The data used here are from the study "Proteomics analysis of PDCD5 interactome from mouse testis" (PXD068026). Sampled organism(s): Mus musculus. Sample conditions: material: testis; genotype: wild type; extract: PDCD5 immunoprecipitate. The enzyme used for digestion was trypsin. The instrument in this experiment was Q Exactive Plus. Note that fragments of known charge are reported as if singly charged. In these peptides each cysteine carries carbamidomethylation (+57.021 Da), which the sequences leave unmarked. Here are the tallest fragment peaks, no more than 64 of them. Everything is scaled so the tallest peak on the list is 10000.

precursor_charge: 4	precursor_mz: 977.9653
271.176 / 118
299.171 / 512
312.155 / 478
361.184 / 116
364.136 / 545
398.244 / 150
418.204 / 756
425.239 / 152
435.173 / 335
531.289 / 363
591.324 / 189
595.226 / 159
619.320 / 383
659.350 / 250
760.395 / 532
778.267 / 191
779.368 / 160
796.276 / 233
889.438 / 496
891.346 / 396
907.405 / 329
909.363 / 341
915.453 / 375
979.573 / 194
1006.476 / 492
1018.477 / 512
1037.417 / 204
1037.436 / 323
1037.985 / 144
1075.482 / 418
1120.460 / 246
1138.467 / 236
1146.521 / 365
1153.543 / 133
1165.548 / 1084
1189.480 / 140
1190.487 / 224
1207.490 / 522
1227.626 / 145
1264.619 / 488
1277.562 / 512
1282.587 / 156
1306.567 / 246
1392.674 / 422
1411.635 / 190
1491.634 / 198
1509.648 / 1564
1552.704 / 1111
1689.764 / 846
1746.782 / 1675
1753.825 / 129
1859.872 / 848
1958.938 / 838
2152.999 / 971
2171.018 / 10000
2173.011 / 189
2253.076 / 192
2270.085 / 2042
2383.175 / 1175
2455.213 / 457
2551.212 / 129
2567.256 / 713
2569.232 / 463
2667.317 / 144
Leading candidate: TMMACGGSIQTSVNALVP[Oxidation]DVLGHCQVFEETQIGGER selected as M+1 (highly likely)
Modifications: oxidation on P18
Elemental formula: C162H263N47O57S4
Monoisotopic mass: 3906.8009 Da
Explained intensity: 42%
Backbone bonds with an ion: 22 of 35
From protein: T-complex protein 1 subunit eta (Cct7, P80313)
Location: 322-357
Species: Mus musculus
Stretches of unproven order: T1-M3, C5-S8, S12-A15, L16-D19, G34-R36
Labelled peaks:
361.184 → y3 +GER
418.204 → y4 +G
531.289 → y5 +I
659.350 → y6 +Q
760.395 → y7 +T
889.438 → y8 +E
1018.477 → y9 +E
1165.548 → y10 +F
1264.619 → y11 +V
1392.674 → y12 +Q
1552.704 → y13 +C
1689.764 → y14 +H
1746.782 → y15 +G
1859.872 → y16 +L
1958.938 → y17 +V
364.136 → b3 +TMM
435.173 → b4 +A
796.276 → b8
909.363 → b9 +I
1037.417 → b10 +Q
1138.467 → b11 +T
1509.648 → b15
778.267 → b8-H2O
891.346 → b9-H2O
1120.460 → b11-H2O
1207.490 → b12-H2O
1306.567 → b13-H2O
1491.634 → b15-H2O
299.171 → NAL internal